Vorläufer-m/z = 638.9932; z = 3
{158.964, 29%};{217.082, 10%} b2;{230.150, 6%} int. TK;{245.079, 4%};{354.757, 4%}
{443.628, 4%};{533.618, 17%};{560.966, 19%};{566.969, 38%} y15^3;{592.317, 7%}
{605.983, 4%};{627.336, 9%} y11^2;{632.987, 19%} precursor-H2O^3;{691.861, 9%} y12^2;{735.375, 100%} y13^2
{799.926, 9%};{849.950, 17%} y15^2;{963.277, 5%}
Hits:
1. TDTKSEAQTTAQRPPQR [strong, 90%]
Formula: C77H131N27O30
Calculated mass: 1913.9555 Da
Explained intensity: 67%
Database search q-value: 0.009
Protein match: Ras GTPase-activating protein-binding protein 1 isoform X1 (g3bp1.S, A0A8J0UMJ8)
Species: Xenopus laevis
Observed mass: 1913.958 Da

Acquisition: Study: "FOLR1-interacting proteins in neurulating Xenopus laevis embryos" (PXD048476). The sample was sourced from Xenopus laevis. Proteolysis was carried out with trypsin. The experiment used Q Exactive as its mass spectrometer.